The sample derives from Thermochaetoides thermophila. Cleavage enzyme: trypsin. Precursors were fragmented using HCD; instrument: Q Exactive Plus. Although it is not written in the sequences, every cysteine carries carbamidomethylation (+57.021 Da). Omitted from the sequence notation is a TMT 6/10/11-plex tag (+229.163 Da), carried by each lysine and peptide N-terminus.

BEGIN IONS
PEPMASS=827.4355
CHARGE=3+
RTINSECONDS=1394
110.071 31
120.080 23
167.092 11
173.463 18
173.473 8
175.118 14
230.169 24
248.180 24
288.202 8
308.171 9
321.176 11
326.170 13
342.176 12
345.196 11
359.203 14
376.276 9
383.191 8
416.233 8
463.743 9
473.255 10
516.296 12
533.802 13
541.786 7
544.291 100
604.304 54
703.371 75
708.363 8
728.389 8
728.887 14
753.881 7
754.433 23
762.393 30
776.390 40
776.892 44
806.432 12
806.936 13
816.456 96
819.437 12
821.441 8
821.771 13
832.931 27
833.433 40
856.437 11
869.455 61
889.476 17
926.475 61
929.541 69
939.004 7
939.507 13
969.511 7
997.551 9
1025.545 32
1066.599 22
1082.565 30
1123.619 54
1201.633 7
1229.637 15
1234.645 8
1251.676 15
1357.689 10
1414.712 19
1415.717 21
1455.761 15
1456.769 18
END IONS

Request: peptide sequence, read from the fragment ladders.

The precursor is at m/z 827.4355, its charge is 3+, and its neutral mass is 2479.285 Da.

From the C-terminus, the y series, with water plus one proton (19.018) as its origin:
y1 175.118: +156.100 = R
y3 359.203: +184.085 = a gap that could be P + S
y? 604.304: +245.101 = a gap that could be M + N
y? 703.371: +99.067 = V
y? 816.456: +113.085 = L/I
y? 929.541: +113.085 = L/I
y? 1066.599: +137.058 = H
y? 1123.619: +57.020 = G
y? 1251.676: +128.057 = Q
y? 1455.761: +204.085 = a gap that could be F + G
From the end of the y ladder to the whole peptide (MH+): 1024.53 = a gap of unknown composition

b series from the N-terminal end, starting value H+ (1.007):
b1 345.196: +344.189 = possibly D, after taking off the terminal +229.16
b2 416.233: +71.037 = A
b3 473.255: +57.022 = G
b4 544.291: +71.036 = A
b6 754.433: +210.142 = a gap that could be L/I + P
b7 869.455: +115.022 = D
b8 926.475: +57.020 = G
b9 1025.545: +99.070 = V
b10 1082.565: +57.020 = G
b11 1229.637: +147.072 = F
b12 1357.689: +128.052 = Q
b13 1414.712: +57.023 = G

These singly charged ions give only part of the sequence: <344.189>AGA<210.142>DGVGFQGHLLV<245.101><184.085>R. L is written for L/I.

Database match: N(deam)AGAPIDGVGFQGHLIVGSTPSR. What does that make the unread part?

(tmt)-N(deam) accounts for the 344.189 gap (calc. 344.190).
PI accounts for the 210.142 gap (calc. 210.137).
GST accounts for the 245.101 gap (calc. 245.101).
PS accounts for the 184.085 gap (calc. 184.085).
Peptide mass: 2479.302 Da (calculated).

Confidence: 0.99
Ions assigned: 544.29 [b4], 816.46 [y8], 703.37 [y7], 929.54 [y9], 926.48 [b8], 869.46 [b7], 604.30 [y6], 1123.62 [y11], 776.89 [b14++ iso1], 833.43 [b15++ iso1], 776.39 [b14++], 1025.55 [b9], 110.07 [H immonium], 1082.57 [b10], 832.93 [b15++], 230.17 [intact tag], 120.08 [F immonium], 754.43 [b6], 1066.60 [y10], 1415.72 [b13 iso1], 1414.71 [b13], 1456.77 [y14 iso1], 889.48 [b16++], 1229.64 [b11], 1251.68 [y12], 1455.76 [y14], 728.89 [y14++ iso1], 175.12 [y1], 359.20 [y3], 806.94 [y16++ iso1], 326.17 [int. PID], 939.51 [b17++ iso1], 821.77 [p-NH3+++], 533.80 [y10++], 516.30 [a4], 342.18 [y3-NH3], 806.43 [y16++], 345.20 [b1], 1357.69 [b12], 473.26 [b3], 997.55 [a9], 308.17 [int. GHL], 383.19 [int. PIDG], 1234.65 [y12-NH3], 728.39 [y14++], 821.44 [p-H2O+++], 416.23 [b2], 1201.63 [a11], 939.00 [b17++]